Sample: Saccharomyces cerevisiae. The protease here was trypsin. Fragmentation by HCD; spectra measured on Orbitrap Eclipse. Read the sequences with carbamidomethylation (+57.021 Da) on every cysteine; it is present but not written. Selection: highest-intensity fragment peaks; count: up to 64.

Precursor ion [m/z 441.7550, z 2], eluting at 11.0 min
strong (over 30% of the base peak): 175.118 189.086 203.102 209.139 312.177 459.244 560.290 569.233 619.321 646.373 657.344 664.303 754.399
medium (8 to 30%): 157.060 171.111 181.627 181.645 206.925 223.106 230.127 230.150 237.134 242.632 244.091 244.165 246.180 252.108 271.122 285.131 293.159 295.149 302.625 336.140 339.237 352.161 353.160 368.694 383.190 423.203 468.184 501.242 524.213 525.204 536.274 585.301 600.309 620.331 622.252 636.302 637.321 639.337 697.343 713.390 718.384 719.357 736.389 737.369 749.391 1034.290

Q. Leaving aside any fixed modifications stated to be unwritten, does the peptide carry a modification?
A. None to report.

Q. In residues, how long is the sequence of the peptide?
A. Residues: 8.

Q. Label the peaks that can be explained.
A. a2 209.139 | b2 237.134 | y2 246.180 | b3 352.161 | b7++ 368.694 | b4 423.203 | b5 536.274 | b6-H2O 619.321 | b6 637.321 | y6 646.373 | b7-H2O 718.384 | b7 736.389

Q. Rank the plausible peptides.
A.
* HVDALTVK: 95%

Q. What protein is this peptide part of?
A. Vacuolar aminopeptidase 1 (APE1, P14904), residues 132 to 139.

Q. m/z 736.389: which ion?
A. What appears at m/z 736.389 is b7, namely the first 7 residues (HVDALTV), charge 1+.